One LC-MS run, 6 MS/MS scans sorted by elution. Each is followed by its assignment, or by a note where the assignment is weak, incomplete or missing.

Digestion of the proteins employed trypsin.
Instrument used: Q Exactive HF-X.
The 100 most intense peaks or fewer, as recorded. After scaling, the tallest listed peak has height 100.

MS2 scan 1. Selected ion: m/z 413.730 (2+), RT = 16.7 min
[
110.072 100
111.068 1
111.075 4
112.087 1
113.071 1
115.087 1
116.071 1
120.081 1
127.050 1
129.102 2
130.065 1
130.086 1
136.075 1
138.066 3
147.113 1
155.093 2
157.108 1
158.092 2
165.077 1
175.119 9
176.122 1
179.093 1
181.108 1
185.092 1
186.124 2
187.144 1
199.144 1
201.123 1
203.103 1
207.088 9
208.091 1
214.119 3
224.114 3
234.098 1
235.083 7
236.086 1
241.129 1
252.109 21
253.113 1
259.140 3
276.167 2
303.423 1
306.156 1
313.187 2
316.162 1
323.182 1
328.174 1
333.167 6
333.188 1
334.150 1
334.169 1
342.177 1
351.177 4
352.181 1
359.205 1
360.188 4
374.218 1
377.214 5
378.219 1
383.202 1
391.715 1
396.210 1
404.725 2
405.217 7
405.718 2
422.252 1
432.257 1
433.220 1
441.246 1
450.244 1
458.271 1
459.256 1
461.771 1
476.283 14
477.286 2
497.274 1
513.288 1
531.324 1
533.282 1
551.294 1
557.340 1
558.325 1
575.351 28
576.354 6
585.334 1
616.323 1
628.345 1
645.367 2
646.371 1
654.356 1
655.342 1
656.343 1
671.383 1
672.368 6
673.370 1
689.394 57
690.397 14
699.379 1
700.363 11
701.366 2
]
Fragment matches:
110.072 H immonium
111.075 H immonium iso1
112.087 R-NH3 immonium
157.108 y1-H2O
158.092 y1-NH3
175.119 y1
176.122 y1 iso1
185.092 int TT-H2O
186.124 int NV-CO
199.144 int VV
201.123 int VT
203.103 int TT
214.119 int NV
224.114 a2
234.098 b2-H2O
235.083 b2-NH3
236.086 b2-NH3 iso1
252.109 b2
253.113 b2 iso1
259.140 y2-NH3
276.167 y2
313.187 int NVV
323.182 a3
333.167 b3-H2O
334.150 b3-NH3
334.169 b3-H2O iso1
351.177 b3
352.181 b3 iso1
359.205 y3-H2O
360.188 y3-NH3
377.214 y3
378.219 y3 iso1
404.725 prec-H2O++
405.217 prec-NH3++
405.718 prec-NH3++ iso1
422.252 a4
433.220 b4-NH3
450.244 b4
458.271 y4-H2O
459.256 y4-NH3
476.283 y4
477.286 y4 iso1
533.282 b5-H2O
551.294 b5
557.340 y5-H2O
558.325 y5-NH3
575.351 y5
576.354 y5 iso1
671.383 y6-H2O
672.368 y6-NH3
673.370 y6-NH3 iso1
689.394 y6
690.397 y6 iso1
Candidate peptides:
- HNVVTTR (very high, 99%)
PTMs: none
Precursor neutral mass: 825.445 Da

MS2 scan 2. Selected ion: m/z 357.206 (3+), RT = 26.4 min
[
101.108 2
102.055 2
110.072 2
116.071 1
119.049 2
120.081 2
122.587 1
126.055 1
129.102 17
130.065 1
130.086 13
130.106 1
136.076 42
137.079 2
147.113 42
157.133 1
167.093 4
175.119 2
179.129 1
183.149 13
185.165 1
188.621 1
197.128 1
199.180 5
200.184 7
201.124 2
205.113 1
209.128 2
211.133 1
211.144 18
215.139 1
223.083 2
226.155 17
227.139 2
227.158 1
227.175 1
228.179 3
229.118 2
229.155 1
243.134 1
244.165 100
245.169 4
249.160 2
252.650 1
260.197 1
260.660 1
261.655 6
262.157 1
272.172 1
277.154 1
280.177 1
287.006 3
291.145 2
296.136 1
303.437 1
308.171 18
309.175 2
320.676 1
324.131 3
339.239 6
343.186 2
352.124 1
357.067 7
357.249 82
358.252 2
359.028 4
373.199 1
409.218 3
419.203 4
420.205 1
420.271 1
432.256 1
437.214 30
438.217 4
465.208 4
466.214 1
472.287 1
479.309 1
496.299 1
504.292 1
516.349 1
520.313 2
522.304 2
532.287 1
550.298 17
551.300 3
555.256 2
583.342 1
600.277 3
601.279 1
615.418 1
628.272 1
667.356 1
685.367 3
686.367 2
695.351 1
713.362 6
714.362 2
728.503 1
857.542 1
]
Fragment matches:
101.108 K immonium
102.055 E immonium
110.072 H immonium
122.587 y2++
129.102 y1-H2O
130.086 y1-NH3
130.106 y1-H2O iso1
136.076 Y immonium
137.079 Y immonium iso1
147.113 y1
179.129 y3++
183.149 int LP-CO
211.144 int LP
215.139 int EL-CO
226.155 y2-H2O
227.139 y2-NH3
227.158 y2-H2O iso1
243.134 int EL
244.165 y2
245.169 y2 iso1
249.160 int LY-CO
260.660 y4++
277.154 int LY
280.177 a2
296.136 int H(+57.02)E-CO
308.171 b2
309.175 b2 iso1
324.131 int H(+57.02)E
339.239 y3-H2O
409.218 a3
419.203 b3-H2O
420.205 b3-H2O iso1
437.214 b3
438.217 b3 iso1
520.313 y4
522.304 a4
532.287 b4-H2O
550.298 b4
551.300 b4 iso1
600.277 int H(+57.02)ELY
601.279 int H(+57.02)ELY iso1
685.367 a5
686.367 a5 iso1
695.351 b5-H2O
713.362 b5
714.362 b5 iso1
Candidate peptides:
- IH(+57.02)ELYLPK (low, 40%)
- (+57.02)-IHELYLPK (very low, 35%)
Precursor neutral mass: 1068.596 Da

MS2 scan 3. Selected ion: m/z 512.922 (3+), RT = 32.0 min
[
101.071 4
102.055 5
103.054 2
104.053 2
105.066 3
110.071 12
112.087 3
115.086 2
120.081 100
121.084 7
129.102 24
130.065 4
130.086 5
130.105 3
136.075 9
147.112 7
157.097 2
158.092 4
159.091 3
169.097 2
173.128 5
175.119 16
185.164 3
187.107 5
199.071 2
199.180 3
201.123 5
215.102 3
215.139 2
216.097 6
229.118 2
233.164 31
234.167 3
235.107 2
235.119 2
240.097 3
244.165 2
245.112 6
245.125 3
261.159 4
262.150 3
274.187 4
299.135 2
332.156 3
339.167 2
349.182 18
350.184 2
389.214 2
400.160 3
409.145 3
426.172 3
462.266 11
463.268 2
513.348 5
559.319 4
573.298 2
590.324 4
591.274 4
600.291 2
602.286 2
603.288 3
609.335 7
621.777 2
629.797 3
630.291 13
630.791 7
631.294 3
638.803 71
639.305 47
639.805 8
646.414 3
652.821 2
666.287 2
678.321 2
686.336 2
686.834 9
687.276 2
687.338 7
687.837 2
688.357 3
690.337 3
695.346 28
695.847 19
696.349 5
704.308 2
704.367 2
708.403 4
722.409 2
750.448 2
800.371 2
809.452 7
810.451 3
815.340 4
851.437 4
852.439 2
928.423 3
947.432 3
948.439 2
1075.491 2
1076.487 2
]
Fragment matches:
101.071 Q immonium
112.087 R-NH3 immonium
120.081 F immonium
121.084 F immonium iso1
158.092 y1-NH3
173.128 int LS-CO
175.119 y1
201.123 int LS
233.164 a2
234.167 a2 iso1
245.125 y2-NH3
261.159 b2
262.150 y2
332.156 y3-NH3
349.182 y3
350.184 y3 iso1
426.172 int GD(-18.01)RD
462.266 y4
463.268 y4 iso1
573.298 y5-NH3
590.324 y5
629.797 b11-NH3++
630.291 y11-NH3++
630.791 y11-NH3++ iso1
631.294 y11-NH3++ iso2
638.803 y11++
639.305 y11++ iso1
639.805 y11++ iso2
686.834 y12-NH3++
687.338 y12-NH3++ iso1
687.837 y12-NH3++ iso2
695.346 y12++
695.847 y12++ iso1
696.349 y12++ iso2
704.367 y6
851.437 y7
852.439 y7 iso1
947.432 b8
948.439 b8 iso1
1075.491 b9
1076.487 b9 iso1
Candidate peptides:
- FLGD(-18.01)RDFNQLSSR (low, 45%)
- FLGDRD(-18.01)FNQLSSR (low, 45%)
Precursor neutral mass: 1535.744 Da

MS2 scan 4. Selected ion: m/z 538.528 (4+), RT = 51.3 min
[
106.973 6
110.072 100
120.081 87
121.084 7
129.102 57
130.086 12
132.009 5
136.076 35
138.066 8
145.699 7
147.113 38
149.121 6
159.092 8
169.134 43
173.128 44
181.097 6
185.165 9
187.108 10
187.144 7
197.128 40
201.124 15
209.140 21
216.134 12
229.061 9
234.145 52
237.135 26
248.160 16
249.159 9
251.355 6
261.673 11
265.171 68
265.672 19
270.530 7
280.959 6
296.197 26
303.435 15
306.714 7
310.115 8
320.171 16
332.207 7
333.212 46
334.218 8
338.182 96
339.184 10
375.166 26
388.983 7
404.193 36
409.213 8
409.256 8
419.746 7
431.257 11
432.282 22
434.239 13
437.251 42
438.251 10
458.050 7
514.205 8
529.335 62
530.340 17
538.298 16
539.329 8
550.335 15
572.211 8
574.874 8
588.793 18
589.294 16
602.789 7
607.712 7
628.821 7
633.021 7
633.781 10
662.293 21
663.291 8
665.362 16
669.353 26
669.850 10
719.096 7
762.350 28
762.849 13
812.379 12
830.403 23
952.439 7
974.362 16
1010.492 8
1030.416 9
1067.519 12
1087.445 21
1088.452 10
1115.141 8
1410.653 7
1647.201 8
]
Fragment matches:
110.072 H immonium
120.081 F immonium
121.084 F immonium iso1
129.102 y1-H2O
130.086 y1-NH3
147.113 y1
169.134 int VP-CO
173.128 a2
187.108 int VS
197.128 int VP
201.124 b2
209.140 int HV-CO
216.134 y2-H2O
234.145 y2
237.135 int HV
265.171 y5++
265.672 y5++ iso1
296.197 int VPV
310.115 int DGH
320.171 b3-H2O
333.212 y3
334.218 y3 iso1
338.182 b3
339.184 b3 iso1
409.256 a4
432.282 y4
437.251 b4
438.251 b4 iso1
529.335 y5
530.340 y5 iso1
550.335 b5
602.789 b11++
628.821 y12++
665.362 b6
762.350 b14++
762.849 b14++ iso1
1010.492 b9
1067.519 b10
Candidate peptides:
- SLHVLDT(-18.01)FDGHFDGVPVVSK (low, 60%)
- SLHVLDTFD(-18.01)GHFDGVPVVSK (very low, 20%)
Precursor neutral mass: 2150.083 Da

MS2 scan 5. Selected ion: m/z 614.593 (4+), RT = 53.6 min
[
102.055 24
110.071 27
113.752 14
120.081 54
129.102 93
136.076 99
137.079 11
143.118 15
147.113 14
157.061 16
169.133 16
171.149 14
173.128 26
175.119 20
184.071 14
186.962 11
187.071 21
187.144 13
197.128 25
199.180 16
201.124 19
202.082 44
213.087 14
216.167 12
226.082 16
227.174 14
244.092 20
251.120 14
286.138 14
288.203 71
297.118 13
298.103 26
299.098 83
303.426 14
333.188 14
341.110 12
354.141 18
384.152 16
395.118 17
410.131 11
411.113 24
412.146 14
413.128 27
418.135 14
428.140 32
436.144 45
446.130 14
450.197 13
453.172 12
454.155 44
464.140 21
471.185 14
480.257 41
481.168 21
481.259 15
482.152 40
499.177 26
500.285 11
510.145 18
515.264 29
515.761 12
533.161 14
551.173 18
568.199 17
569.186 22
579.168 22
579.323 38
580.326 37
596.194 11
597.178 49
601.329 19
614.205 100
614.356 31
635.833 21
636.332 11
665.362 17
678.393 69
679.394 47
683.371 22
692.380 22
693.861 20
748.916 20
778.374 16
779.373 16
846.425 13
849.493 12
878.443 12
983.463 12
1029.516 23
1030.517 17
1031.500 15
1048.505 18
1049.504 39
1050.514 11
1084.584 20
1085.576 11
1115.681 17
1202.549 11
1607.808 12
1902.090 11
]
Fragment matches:
110.071 H immonium
136.076 Y immonium
137.079 Y immonium iso1
169.133 a2
175.119 y1
197.128 b2
288.203 y2
450.197 int ANTY
500.285 y4
515.264 y8++
515.761 y8++ iso1
601.329 y5
635.833 y10++
636.332 y10++ iso1
665.362 b7-H2O
683.371 b7
692.380 y11++
748.916 y12++
778.374 y6-NH3
779.373 y6-NH3 iso1
846.425 b8
1029.516 y8
1030.517 y8 iso1
1084.584 b19++
Candidate peptides:
- VPLSANTYLLLIQPHH(+57.02)TPDLR (moderate, 65%)
- VPLSANTYLLLIQPH(+57.02)HTPDLR (very low, 10%)
Precursor neutral mass: 2454.343 Da

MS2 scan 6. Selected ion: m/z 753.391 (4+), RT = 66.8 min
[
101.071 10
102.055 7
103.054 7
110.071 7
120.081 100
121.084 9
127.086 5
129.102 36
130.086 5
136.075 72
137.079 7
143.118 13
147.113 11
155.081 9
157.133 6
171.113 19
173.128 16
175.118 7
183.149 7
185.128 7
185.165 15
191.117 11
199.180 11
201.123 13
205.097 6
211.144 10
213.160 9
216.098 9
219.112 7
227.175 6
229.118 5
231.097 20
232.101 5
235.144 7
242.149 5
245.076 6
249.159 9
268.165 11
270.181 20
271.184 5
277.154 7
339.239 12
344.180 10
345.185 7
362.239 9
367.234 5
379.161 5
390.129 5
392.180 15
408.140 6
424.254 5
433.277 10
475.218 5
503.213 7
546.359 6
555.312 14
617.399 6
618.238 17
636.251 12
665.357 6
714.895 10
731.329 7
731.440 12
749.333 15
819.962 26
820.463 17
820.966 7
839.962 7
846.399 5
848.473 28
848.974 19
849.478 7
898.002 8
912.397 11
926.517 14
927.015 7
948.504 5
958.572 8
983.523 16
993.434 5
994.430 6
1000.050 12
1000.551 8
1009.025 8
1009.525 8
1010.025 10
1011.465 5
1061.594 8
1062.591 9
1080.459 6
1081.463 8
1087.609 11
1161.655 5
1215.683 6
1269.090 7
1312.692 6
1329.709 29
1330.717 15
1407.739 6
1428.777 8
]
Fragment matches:
101.071 Q immonium
102.055 a1
120.081 F immonium
121.084 F immonium iso1
127.086 int GP-CO
129.102 y1-H2O
130.086 y1-NH3
136.075 Y immonium
137.079 Y immonium iso1
147.113 y1
155.081 int GP
157.133 int AL-CO
183.149 int PL-CO
185.128 int AL
185.165 int LV-CO
201.123 int LD-CO
205.097 int FG
211.144 int PL
213.160 int LV
229.118 int LD
245.076 b2
249.159 int YL-CO
268.165 int GPL
277.154 int YL
362.239 y3
367.234 int VGPL
390.129 b3-H2O
392.180 int DYL
408.140 b3
424.254 int PLVN
433.277 y4
503.213 b4-H2O
546.359 y5
617.399 y6
618.238 b5-H2O
636.251 b5
665.357 y12++
714.895 y13++
731.329 b6-H2O
731.440 y7
749.333 b6
819.962 y15++
820.463 y15++ iso1
820.966 y15++ iso2
839.962 y16-NH3++
848.473 y16++
848.974 y16++ iso1
849.478 y16++ iso2
898.002 y17++
912.397 b7
926.517 y18++
927.015 y18++ iso1
958.572 y9
1000.050 y19++
1000.551 y19++ iso1
1011.465 b8
1087.609 y10
1312.692 y12-NH3
1329.709 y12
1330.717 y12 iso1
1428.777 y13
Candidate peptides:
- EDYLDIYVFGVGPLVNQENINALASKK picked at isotope +1 (very high, 99%)
PTMs: none
Precursor neutral mass: 3009.535 Da (M+1 peak)